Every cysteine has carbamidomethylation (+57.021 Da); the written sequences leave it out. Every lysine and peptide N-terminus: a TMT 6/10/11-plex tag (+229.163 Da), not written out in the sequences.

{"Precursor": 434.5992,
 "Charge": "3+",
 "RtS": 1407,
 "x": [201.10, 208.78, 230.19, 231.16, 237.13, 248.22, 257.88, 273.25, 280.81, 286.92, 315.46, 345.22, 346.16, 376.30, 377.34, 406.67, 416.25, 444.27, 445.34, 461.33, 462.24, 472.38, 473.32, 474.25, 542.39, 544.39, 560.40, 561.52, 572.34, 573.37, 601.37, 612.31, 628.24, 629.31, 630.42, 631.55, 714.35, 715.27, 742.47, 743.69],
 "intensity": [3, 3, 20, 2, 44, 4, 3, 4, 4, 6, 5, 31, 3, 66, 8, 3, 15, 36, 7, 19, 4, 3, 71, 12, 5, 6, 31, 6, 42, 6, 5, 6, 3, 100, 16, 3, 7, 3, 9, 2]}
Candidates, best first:
* DVQGISPK (prob. 0.99)
Modified residues: only the fixed ones | Calculated mass: 1300.7756 Da | Precursor mass error: +0.1 ppm | Matched intensity: 83% | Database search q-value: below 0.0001 | Protein's organism: Mus musculus | Precursor neutral mass: 1300.776 Da | Order taken from the database: none
Explained peaks: 629.31 b(4), 473.32 y(2), 376.30 y(1), 237.13 y(2)++, 572.34 b(3), 444.27 b(2), 345.22 b(1), 560.40 y(3), 630.42 b(4) isotope, 416.25 a(2), 474.25 y(2) isotope, 742.47 b(5), 377.34 y(1) isotope, 445.34 b(2) isotope, 544.39 a(3), 561.52 y(3) isotope, 573.37 b(3) isotope, 612.31 b(4)-NH3, 542.39 y(3)-H2O

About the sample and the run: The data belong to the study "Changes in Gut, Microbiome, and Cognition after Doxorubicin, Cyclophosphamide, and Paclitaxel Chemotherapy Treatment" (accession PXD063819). This sample is of Mus musculus origin. Mice were treated with chemotherapy (doxorubicin, cyclophosphamide and paclitaxel) to relate intestinal inflammation, gut microbiome changes and cognitive changes. Proteins were quantified in one TMT multiplex combining treated and control samples, split into basic-pH super-fractions. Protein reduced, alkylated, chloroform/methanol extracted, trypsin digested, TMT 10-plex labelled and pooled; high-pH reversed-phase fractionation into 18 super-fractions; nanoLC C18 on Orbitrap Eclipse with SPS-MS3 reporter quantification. Protein cleavage by trypsin. Instrument | Orbitrap Eclipse. Fragment tolerance: 0.5 m/z.